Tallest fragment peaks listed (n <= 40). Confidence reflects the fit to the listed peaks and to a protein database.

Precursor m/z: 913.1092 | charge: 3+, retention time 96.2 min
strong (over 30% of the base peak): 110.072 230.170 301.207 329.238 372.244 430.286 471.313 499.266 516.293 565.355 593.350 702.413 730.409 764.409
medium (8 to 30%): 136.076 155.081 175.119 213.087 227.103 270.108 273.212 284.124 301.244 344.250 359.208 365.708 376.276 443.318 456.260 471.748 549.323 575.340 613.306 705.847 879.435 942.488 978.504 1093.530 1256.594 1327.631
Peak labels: 175.119 = y1 +R; 516.293 = y4 +PPF; 764.409 = y6 +FT; 879.435 = y7 +D; 978.504 = y8 +V; 1093.530 = y9 +D; 1256.594 = y10 +Y; 1327.631 = y11 +A; 329.238 = b1 +[+229.1629]-V; 430.286 = b2 +T; 593.350 = b3 +Y; 730.409 = b4 +H; 365.708 = b4^2+; 942.488 = b6 +PD; 471.748 = b6^2+; 613.306 = b9^2+ +GPE; 705.847 = b11^2+ +GQ; 499.266 = y4-NH3; 575.340 = b3-H2O; 301.244 = a1; 565.355 = a3; 702.413 = a4; 155.081 = internal GP; 213.087 = internal PD; 227.103 = internal PE; 270.108 = internal PDG; 284.124 = internal GPE; 110.072 = imm. H; 136.076 = imm. Y; 230.170 = tag ion
Ranking:
* [+229.1629]-VTYHPDGPEGQAYDVDFTPPFR (confidence 99%)
Mods: a TMT 6/10/11-plex tag on the N-terminus
Elemental formula: C123[13C]4H178N29[15N]O38
Calculated monoisotopic mass: 2736.3023 Da
Precursor error: +1.3 ppm
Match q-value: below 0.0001
Protein match: Lysine--tRNA ligase (KARS1, Q15046)
Position in protein: 371-392
Protein's organism: Homo sapiens
Order not fixed by the main ion series: P5-D6, G7-E9, G10-Q11, F17-T18, P19-F21

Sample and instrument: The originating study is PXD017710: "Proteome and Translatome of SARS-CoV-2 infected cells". The origin of the sample is Homo sapiens. Conditions of this sample: run type: fraction series; material: cells; fraction: 3. The digest was prepared with trypsin. Instrument = Q Exactive HF; fragmentation = HCD.